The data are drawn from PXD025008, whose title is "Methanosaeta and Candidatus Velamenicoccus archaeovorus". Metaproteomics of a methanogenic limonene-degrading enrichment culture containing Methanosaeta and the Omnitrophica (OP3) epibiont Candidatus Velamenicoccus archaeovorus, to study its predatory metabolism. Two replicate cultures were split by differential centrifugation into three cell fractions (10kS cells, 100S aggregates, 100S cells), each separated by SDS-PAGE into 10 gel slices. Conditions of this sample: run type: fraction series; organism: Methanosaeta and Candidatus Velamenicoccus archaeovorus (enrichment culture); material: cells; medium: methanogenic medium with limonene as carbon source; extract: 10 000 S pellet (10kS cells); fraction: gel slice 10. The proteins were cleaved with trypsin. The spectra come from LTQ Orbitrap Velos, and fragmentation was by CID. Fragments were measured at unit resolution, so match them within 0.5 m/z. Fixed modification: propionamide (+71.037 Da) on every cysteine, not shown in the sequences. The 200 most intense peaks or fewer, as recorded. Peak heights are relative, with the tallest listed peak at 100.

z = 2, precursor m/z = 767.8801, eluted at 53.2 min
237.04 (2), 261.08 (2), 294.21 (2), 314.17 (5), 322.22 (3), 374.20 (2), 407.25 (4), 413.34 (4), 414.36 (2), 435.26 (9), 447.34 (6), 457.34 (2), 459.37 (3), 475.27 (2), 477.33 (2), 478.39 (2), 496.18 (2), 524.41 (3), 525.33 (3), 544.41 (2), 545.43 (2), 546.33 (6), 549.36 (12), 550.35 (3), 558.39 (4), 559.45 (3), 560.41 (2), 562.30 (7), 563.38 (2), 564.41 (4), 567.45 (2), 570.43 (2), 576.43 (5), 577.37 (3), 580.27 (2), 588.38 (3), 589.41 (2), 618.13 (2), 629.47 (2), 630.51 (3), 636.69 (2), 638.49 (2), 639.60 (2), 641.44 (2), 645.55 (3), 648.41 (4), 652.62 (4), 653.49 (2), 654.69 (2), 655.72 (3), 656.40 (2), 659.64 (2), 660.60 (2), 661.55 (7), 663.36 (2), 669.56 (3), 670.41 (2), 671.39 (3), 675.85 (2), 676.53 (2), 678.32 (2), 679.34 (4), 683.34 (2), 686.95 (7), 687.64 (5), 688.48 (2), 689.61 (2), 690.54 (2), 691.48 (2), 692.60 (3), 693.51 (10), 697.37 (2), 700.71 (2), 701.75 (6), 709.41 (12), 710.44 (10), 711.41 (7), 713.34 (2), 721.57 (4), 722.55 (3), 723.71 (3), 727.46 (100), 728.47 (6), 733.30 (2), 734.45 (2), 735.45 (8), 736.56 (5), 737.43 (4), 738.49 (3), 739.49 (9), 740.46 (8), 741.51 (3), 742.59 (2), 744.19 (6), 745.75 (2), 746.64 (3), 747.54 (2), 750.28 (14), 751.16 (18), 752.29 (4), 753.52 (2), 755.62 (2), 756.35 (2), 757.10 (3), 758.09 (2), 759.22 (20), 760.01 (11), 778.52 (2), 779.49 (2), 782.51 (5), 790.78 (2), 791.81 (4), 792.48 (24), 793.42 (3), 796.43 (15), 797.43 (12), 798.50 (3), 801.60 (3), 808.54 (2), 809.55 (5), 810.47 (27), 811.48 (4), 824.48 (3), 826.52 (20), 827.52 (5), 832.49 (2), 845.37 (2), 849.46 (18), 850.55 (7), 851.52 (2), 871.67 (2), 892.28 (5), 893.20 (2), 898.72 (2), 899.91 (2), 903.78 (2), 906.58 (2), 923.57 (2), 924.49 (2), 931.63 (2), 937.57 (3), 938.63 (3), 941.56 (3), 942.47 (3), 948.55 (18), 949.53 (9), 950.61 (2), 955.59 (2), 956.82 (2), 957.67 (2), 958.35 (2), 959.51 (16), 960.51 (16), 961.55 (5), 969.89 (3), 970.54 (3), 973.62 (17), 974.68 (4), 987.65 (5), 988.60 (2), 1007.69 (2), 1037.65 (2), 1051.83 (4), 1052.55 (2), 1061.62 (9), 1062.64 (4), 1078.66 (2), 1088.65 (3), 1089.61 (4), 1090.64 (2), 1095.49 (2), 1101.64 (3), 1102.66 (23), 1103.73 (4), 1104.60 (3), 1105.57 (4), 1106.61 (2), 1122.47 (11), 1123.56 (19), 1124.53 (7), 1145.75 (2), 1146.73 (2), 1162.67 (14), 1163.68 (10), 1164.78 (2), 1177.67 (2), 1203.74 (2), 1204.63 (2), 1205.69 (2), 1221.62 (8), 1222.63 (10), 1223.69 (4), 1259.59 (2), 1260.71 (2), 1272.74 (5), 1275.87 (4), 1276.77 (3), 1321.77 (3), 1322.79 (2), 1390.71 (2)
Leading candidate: TLVVYYSFDGNTR
Confidence in the match: very high, 99%
Modified residues: none; Molecular formula: C70H103N17O22; Cleavages seen: 7 of 12; Order not shown by the fragments: T1-V3, G10-R13
Fragment assignments:
413.34 b4
447.34 y4
558.39 b5-H2O
562.30 y5
563.38 y5 isotope
576.43 b5
709.41 y6
739.49 b6
759.22 parent-H2O++
796.43 y7
808.54 b7-H2O
826.52 b7
827.52 b7 isotope
942.47 y8-NH3
955.59 b8-H2O
959.51 y8
973.62 b8
974.68 b8 isotope
1088.65 b9
1105.57 y9-NH3
1106.61 y9-NH3 isotope
1122.47 y9
1204.63 y10-NH3
1205.69 y10-NH3 isotope
1221.62 y10